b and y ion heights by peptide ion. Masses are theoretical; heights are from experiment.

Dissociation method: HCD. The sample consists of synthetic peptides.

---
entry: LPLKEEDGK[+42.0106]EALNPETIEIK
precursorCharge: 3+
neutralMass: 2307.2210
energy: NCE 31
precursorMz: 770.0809
mz_values: [829.467, 943.509, 415.237, 147.113, 626.825, 1052.562, 389.239, 260.197, 591.306, 603.371, 825.435, 211.144, 526.785, 732.414, 1252.642, 1056.594, 1127.631, 683.367, 710.408, 882.457, 1256.673, 502.324, 581.366, 1479.769, 324.228, 452.323]
intensity_values: [1000, 360, 300, 240, 240, 200, 190, 170, 170, 170, 160, 150, 140, 140, 140, 130, 80, 70, 70, 70, 70, 60, 60, 60, 40, 40]
assignment: ["y7", "y8", "y7(2+)", "y1", "b11(2+)", "b9", "y3", "y2", "b10(2+)", "y5", "b7", "b2", "b9(2+)", "y6", "b11", "y9", "y10", "b12(2+)", "b6", "b8", "y11", "y4", "b5", "b13", "b3", "b4"]

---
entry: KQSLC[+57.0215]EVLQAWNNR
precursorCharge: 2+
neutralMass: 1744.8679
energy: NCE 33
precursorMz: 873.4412
mz_values: [901.464, 1489.722, 1289.606, 788.380, 660.321, 1000.532, 1129.575, 589.284, 1402.690, 845.419, 257.161, 403.205, 175.119, 344.193, 746.350, 958.503, 457.277, 1086.561, 1617.780, 289.162, 617.308]
intensity_values: [1000, 844, 781, 688, 531, 500, 469, 406, 375, 281, 219, 219, 188, 125, 125, 125, 94, 94, 94, 62, 62]
assignment: ["y7", "y12", "y10", "y6", "y5", "y8", "y9", "y4", "y11", "b7", "b2", "y3", "y1", "b3", "b6", "b8", "b4", "b9", "y13", "y2", "b5"]

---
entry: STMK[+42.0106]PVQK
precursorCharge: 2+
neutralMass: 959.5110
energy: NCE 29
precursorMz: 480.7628
mz_values: [471.293, 772.439, 641.398, 189.087, 386.723, 275.171, 147.113, 437.247, 374.240, 490.233, 321.203, 873.486]
intensity_values: [1000, 600, 580, 290, 280, 120, 110, 60, 40, 40, 30, 20]
assignment: ["y4", "y6", "y5", "b2", "y6(2+)", "y2", "y1", "y7(2+)", "y3", "b4", "y5(2+)", "y7"]

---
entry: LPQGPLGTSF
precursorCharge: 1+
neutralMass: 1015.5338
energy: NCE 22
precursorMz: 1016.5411
mz_values: [678.346, 764.430, 903.457, 806.404, 621.324, 606.361, 851.462, 663.382, 493.277, 396.224, 211.144, 339.203, 411.187]
intensity_values: [1000, 700, 700, 680, 600, 550, 480, 350, 80, 70, 40, 30, 20]
assignment: ["y7", "b8", "y9", "y8", "y6", "b6", "b9", "b7", "b5", "b4", "b2", "b3", "y4"]

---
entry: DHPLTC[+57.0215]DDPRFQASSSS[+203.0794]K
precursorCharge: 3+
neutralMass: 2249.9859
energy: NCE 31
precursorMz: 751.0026
mz_values: [253.093, 954.362, 649.323, 839.335, 463.230, 350.146, 1297.638, 564.278, 999.957, 147.113, 907.892, 724.308]
intensity_values: [1000, 910, 140, 110, 90, 70, 60, 50, 40, 30, 30, 20]
assignment: ["b2", "b8", "y10(2+)", "b7", "b4", "b3", "y10", "b5", "y16(2+)", "y1", "b16(2+)", "b6"]

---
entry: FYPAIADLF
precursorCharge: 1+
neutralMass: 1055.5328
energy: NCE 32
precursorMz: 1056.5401
mz_values: [311.139, 408.192, 479.229, 746.408, 279.170, 909.472, 166.086, 592.313, 778.377, 663.350, 891.461, 394.197, 465.234, 578.318]
intensity_values: [1000, 470, 460, 280, 150, 150, 130, 130, 80, 70, 60, 30, 30, 30]
assignment: ["b2", "b3", "b4", "y7", "y2", "y8", "y1", "b5", "b7", "b6", "b8", "y3", "y4", "y5"]

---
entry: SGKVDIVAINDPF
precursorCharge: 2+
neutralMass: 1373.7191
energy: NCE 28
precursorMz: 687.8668
mz_values: [263.139, 1112.595, 699.404, 770.441, 378.166, 883.525, 600.335, 997.568, 372.224, 492.209, 487.251, 676.330, 273.156, 556.801, 605.293, 775.398, 166.086]
intensity_values: [1000, 330, 230, 190, 150, 150, 140, 60, 50, 50, 40, 40, 30, 30, 30, 20, 10]
assignment: ["y2", "b11", "b7", "b8", "y3", "b9", "b6", "b10", "b4", "y4", "b5", "y6", "b3", "b11(2+)", "y5", "y7", "y1"]

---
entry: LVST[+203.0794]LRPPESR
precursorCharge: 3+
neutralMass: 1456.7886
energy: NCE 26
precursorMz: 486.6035
mz_values: [623.325, 262.151, 213.160, 672.859, 585.299, 175.119, 427.746]
intensity_values: [1000, 210, 120, 110, 50, 20, 10]
assignment: ["y9(2+)", "y2", "b2", "y10(2+)", "y5", "y1", "y7(2+)"]

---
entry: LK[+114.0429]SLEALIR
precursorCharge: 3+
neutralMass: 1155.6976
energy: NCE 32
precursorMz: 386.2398
mz_values: [472.324, 288.203, 401.287, 175.119, 601.367, 443.261, 556.345, 356.229, 801.483, 685.388, 201.147, 714.451, 756.425, 236.666]
intensity_values: [1000, 720, 650, 520, 420, 210, 130, 110, 100, 80, 50, 30, 30, 20]
assignment: ["y4", "y2", "y3", "y1", "y5", "b3", "b4", "b2", "y7", "b5", "y3(2+)", "y6", "b6", "y4(2+)"]

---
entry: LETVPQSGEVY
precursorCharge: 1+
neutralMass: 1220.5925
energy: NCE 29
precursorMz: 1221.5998
mz_values: [779.357, 344.182, 243.134, 554.246, 443.250, 878.425, 941.457, 281.150, 1040.526, 668.361, 682.304, 755.393]
intensity_values: [1000, 100, 50, 40, 30, 30, 30, 20, 20, 10, 10, 10]
assignment: ["y7", "b3", "b2", "y5", "b4", "y8", "b9", "y2", "b10", "b6", "y6", "b7"]